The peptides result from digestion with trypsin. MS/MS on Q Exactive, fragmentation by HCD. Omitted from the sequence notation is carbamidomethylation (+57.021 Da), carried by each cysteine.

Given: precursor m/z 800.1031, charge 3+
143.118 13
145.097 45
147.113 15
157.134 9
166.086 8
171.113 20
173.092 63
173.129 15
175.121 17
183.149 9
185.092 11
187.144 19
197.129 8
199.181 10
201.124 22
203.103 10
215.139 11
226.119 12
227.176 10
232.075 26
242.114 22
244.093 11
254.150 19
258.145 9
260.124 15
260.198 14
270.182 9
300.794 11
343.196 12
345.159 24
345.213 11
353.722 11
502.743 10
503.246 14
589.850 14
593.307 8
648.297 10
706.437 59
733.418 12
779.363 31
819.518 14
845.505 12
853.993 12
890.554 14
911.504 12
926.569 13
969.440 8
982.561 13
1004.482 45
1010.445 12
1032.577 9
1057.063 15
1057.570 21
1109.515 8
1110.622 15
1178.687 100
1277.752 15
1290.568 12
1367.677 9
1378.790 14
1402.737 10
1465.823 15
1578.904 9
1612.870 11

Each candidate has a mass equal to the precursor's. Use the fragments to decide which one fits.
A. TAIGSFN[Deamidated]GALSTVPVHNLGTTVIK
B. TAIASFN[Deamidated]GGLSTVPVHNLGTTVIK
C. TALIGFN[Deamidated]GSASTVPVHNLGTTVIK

A; TAIGSFN[Deamidated]GALSTVPVHNLGTTVIK.

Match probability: 98%
Peak annotations: 145.10 a2 | 147.11 y1 | 173.09 b2 | 242.11 internal GTT-H2O | 244.09 internal N[Deamidated]GA | 258.15 internal IGS | 260.12 internal GTT | 260.20 y2 | 343.20 b4 | 589.85 y11++ | 733.42 y14++ | 845.51 y8 | 853.99 y17++ | 911.50 y18++ | 982.56 y9 | 1057.06 y21++ | 1057.57 y21++ M+1 | 1178.69 y11 | 1277.75 y12 | 1378.79 y13 | 1465.82 y14 | 1578.90 y15